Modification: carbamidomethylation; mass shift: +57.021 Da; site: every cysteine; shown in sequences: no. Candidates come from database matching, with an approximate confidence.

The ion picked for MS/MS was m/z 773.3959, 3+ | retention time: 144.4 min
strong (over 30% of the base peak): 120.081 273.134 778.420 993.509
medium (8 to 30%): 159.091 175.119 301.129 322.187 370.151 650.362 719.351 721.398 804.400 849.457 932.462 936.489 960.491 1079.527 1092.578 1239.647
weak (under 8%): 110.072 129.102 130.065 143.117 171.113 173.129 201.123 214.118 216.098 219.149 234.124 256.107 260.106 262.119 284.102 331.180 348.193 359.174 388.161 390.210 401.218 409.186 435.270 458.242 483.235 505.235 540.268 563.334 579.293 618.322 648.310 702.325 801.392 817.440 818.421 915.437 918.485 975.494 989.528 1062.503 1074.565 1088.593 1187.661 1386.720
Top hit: NWSLFAVNFFVGSAGASQLFR
Confidence in the match: firm
Chemical formula: C110H156N28O28
Share of listed intensity explained: 84%
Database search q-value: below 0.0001
From protein: Mitochondrial pyruvate carrier 2 (Mpc2, Q9D023)
Measured neutral mass: 2317.166 Da
Residues whose order the peaks leave open: N1-W2, L4-F5
Peak assignments: 175.119 y1; 322.187 y2; 435.270 y3; 563.334 y4; 650.362 y5; 721.398 y6; 778.420 y7; 849.457 y8; 936.489 y9; 993.509 y10; 1092.578 y11; 1239.647 y12; 1386.720 y13; 301.129 b2; 388.161 b3; 648.310 b5; 719.351 b6; 818.421 b7; 932.462 b8; 1079.527 b9; 918.485 y9-18; 975.494 y10-18; 1074.565 y11-18; 284.102 b2-17; 370.151 b3-18; 483.235 b4-18; 702.325 b6-17; 801.392 b7-17; 915.437 b8-17; 1062.503 b9-17; 273.134 a2; 143.117 AV-28 internal; 171.113 AV internal; 173.129 SL-28 internal; 201.123 SL internal; 214.118 VN internal; 216.098 SQ internal; 234.124 NF-28 internal; 262.119 NF internal; 348.193 SLF internal; 409.186 NFF internal; 120.081 immonium F; 159.091 immonium W

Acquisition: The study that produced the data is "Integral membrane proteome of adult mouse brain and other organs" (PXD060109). Origin (species): Mus musculus. Recorded for this sample: genotype: wild type; material: heart; extract: integral membrane fraction (carbonate-extracted); time: adult. Cleavage enzyme: trypsin.